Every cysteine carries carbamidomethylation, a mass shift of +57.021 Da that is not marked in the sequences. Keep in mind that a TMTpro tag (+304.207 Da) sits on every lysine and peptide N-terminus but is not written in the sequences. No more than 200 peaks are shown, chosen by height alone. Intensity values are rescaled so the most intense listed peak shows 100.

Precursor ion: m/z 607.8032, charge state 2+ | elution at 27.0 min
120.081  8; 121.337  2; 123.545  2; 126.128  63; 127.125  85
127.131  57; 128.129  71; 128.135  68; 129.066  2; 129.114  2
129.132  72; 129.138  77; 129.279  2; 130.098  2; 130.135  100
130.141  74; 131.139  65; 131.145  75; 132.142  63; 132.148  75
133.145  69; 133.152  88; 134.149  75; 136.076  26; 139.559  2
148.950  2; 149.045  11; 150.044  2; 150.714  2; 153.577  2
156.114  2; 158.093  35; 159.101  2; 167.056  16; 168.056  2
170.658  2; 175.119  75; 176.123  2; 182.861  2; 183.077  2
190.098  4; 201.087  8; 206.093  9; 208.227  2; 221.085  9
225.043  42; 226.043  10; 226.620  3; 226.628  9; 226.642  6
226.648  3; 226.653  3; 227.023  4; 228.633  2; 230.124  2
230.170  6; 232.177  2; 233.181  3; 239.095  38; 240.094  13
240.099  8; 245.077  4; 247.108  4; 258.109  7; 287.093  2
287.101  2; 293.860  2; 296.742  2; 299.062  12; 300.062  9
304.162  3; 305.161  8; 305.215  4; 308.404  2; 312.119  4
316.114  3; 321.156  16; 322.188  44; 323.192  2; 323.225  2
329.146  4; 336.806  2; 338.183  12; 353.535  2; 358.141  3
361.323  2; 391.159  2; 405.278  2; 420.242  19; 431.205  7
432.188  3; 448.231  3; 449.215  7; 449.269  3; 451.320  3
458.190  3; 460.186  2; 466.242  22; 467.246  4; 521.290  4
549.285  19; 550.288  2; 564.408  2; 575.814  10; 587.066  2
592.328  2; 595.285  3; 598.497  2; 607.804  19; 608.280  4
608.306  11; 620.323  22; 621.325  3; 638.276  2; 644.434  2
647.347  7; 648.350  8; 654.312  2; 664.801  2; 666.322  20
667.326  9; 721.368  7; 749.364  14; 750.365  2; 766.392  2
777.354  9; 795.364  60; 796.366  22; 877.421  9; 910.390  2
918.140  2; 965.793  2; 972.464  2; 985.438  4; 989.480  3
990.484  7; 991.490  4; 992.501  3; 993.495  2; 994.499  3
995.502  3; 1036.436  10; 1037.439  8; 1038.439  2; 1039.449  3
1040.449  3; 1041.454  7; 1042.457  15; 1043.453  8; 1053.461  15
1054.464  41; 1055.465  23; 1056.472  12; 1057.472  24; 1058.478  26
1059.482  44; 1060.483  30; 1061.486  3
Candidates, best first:
  DEAEQYR	high
Mods: only the fixed ones | Calculated monoisotopic mass: 1213.5900 Da | Mass error: +1.5 ppm | Intensity explained: 69% | Source protein: Splicing factor 3B subunit 1 (Sf3b1, G3V7T6) | Neutral mass: 1213.592 Da
Peak labels:
175.119	y1
338.183	y2
466.242	y3
595.285	y4
666.322	y5
795.364	y6
420.242	b1
549.285	b2
620.323	b3
749.364	b4
877.421	b5
158.093	y1-NH3
321.156	y2-NH3
448.231	y3-H2O
449.215	y3-NH3
777.354	y6-H2O
521.290	a2
592.328	a3
721.368	a4
607.804	parent++
329.146	internal-AEQ
458.190	internal-EAEQ
129.114	R immonium
136.076	Y immonium
305.215	whole tag
126.128	reporter
127.125	reporter
127.131	reporter
128.129	reporter
128.135	reporter
129.132	reporter
129.138	reporter
130.135	reporter
130.141	reporter
131.139	reporter
131.145	reporter
132.142	reporter
132.148	reporter
133.145	reporter
133.152	reporter
134.149	reporter
176.123	y1 13C
467.246	y3 13C
550.288	b2 13C
608.306	parent++ 13C
621.325	b3 13C
667.326	y5 13C
750.365	b4 13C
796.366	y6 13C

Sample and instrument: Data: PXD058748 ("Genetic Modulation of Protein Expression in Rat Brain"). The sample derives from Rattus norvegicus. Experimental condition: material: whole brain. Digestion was done with trypsin. How were the spectra acquired? On Orbitrap Fusion, using HCD.